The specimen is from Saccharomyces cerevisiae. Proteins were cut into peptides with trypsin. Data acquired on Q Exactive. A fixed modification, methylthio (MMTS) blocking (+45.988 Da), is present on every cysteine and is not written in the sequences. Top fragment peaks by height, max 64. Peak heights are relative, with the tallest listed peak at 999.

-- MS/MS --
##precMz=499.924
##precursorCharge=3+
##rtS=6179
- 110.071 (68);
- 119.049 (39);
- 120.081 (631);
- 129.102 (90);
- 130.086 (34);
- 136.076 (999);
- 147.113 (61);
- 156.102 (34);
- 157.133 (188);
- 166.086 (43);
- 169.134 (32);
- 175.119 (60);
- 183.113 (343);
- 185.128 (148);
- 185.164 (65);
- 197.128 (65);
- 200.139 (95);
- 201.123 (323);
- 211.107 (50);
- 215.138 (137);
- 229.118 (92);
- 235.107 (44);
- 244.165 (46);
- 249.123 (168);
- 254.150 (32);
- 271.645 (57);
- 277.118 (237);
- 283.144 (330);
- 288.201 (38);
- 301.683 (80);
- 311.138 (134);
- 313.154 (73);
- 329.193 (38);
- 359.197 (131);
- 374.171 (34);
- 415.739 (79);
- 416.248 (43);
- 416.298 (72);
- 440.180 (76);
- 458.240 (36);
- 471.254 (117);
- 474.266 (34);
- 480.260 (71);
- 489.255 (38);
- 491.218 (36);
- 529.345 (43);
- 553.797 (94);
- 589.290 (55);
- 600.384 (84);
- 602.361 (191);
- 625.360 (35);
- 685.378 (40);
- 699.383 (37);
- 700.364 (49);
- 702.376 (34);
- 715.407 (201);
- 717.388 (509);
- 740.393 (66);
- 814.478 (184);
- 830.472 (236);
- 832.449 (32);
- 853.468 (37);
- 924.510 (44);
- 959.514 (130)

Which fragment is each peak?
y1 at 147.11; y3 at 416.30; y5 at 602.36; y5++ at 301.68; y6 at 717.39; y6++ at 359.20; y7 at 830.47; y7++ at 415.74; y8 at 959.51; y8++ at 480.26; y9++ at 553.80; b2 at 229.12; y1-H2O at 129.10; y1-NH3 at 130.09; y3-NH3++ at 200.14; y6-H2O at 699.38; y6-NH3 at 700.36; y8-H2O++ at 471.25; b2-H2O at 211.11; b3-H2O at 374.17; a2 at 201.12; int FE-CO at 249.12; int FE at 277.12; int YF-CO at 283.14; int YF at 311.14; int YFE at 440.18; F immonium at 120.08; Y immonium at 136.08

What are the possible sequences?
  EVYFELN(deam)GELRK - near certain